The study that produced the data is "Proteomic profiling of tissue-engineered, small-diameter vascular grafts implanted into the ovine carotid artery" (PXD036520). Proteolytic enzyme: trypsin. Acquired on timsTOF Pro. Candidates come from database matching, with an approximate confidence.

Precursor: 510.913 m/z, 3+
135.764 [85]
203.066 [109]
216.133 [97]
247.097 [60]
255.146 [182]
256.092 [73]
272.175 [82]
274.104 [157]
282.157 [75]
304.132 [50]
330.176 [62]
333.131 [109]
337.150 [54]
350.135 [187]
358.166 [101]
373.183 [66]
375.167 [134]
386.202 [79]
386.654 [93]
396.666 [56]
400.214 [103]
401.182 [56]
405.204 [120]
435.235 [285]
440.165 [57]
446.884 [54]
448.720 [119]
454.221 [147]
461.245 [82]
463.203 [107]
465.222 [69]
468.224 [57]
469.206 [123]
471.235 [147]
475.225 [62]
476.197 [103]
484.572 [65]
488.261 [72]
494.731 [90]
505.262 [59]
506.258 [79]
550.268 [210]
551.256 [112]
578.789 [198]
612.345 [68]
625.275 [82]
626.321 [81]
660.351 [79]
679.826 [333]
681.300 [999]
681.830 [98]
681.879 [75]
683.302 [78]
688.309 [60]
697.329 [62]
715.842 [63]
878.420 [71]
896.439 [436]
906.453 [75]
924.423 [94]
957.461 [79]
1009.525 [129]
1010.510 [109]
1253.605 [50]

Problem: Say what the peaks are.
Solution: [(272.18, "y2"), (435.24, "y3"), (550.27, "y4"), (681.30, "y5"), (405.20, "y6++"), (896.44, "y7"), (448.72, "y7++"), (1009.53, "y8"), (505.26, "y8++"), (578.79, "y9++"), (679.83, "y11++"), (255.15, "y2-NH3"), (878.42, "y7-H2O"), (1253.61, "y10-H2O"), (203.07, "int. SD"), (216.13, "int. SK"), (256.09, "int. ASD-H2O"), (274.10, "int. ASD"), (350.14, "int. SDF")]

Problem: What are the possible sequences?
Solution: TASDFISKMDYPR (confidence 99%)

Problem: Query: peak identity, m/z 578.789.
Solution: The annotation at m/z 578.789 is y9++, which stands for the last 9 residues (FISKMDYPR), charge 2+.

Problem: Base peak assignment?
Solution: The peak at m/z 681.300 belongs to y5, i.e. the last 5 residues (MDYPR), charge 1+.